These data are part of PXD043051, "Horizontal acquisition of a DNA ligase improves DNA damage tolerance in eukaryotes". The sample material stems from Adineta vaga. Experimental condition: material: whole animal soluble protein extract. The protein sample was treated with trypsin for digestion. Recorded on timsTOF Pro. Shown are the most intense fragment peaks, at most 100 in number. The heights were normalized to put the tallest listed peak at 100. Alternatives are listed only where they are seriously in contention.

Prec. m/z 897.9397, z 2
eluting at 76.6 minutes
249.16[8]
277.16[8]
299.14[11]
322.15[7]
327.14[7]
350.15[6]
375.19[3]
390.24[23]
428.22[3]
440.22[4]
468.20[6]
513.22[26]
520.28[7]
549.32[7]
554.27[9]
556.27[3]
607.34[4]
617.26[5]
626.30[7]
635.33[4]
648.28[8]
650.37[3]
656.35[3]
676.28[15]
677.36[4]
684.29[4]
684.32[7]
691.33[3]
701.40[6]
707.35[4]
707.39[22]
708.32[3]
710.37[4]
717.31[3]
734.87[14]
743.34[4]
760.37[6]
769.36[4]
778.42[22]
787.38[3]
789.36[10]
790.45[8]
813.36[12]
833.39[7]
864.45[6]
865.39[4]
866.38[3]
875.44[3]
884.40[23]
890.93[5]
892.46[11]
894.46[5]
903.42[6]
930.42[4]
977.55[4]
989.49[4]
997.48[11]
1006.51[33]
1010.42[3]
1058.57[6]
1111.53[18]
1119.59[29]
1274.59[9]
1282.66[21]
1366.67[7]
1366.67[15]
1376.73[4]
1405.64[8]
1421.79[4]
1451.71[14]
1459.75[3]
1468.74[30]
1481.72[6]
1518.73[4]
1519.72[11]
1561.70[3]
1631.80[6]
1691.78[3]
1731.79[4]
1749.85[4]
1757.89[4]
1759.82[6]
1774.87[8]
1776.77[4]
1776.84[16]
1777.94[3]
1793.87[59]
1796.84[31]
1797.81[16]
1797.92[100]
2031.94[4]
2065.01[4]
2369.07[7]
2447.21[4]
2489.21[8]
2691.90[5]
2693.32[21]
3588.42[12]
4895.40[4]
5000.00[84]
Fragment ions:
y_6 684.32
y_7 813.36
y_8 884.40
y_9 997.48
y_10^2 556.27
y_11 1274.59
y_12 1405.64
y_13 1518.73
b_2 277.16
b_3 390.24
y_4-NH3 375.19
a_2 249.16
Call: LYLMYNLAEEYASSK
Reliability: very likely
Molecular formula: C82H123N17O26S
Monoisotopic mass: 1793.8546 Da
Precursor error: +5.7 ppm
Bonds covered: 8 of 14
Order not shown by the fragments: L1-Y2, E10-K15